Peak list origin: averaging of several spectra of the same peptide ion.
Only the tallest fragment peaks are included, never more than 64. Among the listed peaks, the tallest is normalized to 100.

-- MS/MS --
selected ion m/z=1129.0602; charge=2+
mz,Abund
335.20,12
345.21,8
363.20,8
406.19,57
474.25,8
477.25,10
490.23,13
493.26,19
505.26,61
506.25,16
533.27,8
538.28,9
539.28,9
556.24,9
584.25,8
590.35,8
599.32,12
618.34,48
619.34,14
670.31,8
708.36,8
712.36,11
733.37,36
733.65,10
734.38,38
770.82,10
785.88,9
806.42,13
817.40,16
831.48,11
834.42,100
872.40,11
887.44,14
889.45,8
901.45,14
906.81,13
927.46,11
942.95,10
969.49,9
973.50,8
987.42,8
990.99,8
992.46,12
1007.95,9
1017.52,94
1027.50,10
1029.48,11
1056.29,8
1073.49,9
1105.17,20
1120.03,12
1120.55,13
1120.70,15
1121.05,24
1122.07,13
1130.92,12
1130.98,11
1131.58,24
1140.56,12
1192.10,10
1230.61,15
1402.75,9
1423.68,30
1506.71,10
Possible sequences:
1. LYEVIDTPADIC(+57.02)VVMEYVK (prob. 0.99)
PTMs: carbamidomethylation on C12
Calculated mass: 2256.1058 Da
Order not fixed by the main ion series: L1-Y2, P8-D10, C12-M15, E16-K19
Annotation: 406.19: b(3); 505.26: b(4); 538.28: y(4); 590.35: a(5); 618.34: b(5); 619.34: b(5) iso1; 733.37: b(6); 806.42: a(7); 834.42: b(7); 990.99: y(17)^2; 1027.50: y(8); 1140.56: y(9); 1230.61: b(11); 1423.68: y(12); 1506.71: y(13)-H2O

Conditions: Sample from Zea mays. Peptide fragmentation: CID.